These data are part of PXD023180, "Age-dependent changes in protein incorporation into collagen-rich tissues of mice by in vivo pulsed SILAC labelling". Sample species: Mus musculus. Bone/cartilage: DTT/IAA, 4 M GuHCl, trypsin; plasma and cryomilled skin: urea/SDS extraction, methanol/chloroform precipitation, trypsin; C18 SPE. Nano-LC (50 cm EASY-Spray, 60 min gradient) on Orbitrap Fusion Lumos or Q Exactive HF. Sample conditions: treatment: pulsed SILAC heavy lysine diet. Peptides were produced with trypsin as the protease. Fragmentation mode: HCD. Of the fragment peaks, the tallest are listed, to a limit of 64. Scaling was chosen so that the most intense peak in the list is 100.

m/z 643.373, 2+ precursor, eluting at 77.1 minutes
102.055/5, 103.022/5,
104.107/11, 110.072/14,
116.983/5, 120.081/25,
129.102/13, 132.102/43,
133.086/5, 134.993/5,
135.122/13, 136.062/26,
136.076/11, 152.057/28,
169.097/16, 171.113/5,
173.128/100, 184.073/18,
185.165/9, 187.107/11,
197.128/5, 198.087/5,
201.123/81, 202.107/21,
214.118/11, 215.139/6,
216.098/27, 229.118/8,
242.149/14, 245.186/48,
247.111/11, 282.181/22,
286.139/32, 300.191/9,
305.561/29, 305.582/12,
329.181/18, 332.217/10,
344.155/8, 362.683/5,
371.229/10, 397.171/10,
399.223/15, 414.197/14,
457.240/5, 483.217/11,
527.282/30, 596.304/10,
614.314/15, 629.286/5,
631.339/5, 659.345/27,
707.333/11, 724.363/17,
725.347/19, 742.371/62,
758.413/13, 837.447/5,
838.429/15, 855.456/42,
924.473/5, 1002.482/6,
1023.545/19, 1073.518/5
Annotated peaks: 132.10 = y1 +L, 245.19 = y2 +L, 332.22 = y3 +S, 171.11 = b2 +IG, 286.14 = b3 +D, 399.22 = b4 +L, 527.28 = b5 +Q, 614.31 = b6 +S, 742.37 = b7 +Q, 855.46 = b8 +I, 596.30 = b6-18, 724.36 = b7-18, 725.35 = b7-17, 837.45 = b8-18, 838.43 = b8-17, 1023.55 = b10-18, 371.23 = a4, 282.18 = IVS-18 internal, 300.19 = IVS internal, 329.18 = LQS internal, 344.16 = QSQ internal, 414.20 = GDLQ internal, 457.24 = LQSQ internal
Putative peptide: IGDLQSQIVSLL, probability 0.99
Calculated monoisotopic mass: 1284.7289 Da; Backbone bonds with an ion: 10 of 11; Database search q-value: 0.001; From protein: Collagen alpha-3(VI) chain (Col6a3, E9PWQ3); Location: 1001-1012; Specificity: one end was not made by the enzyme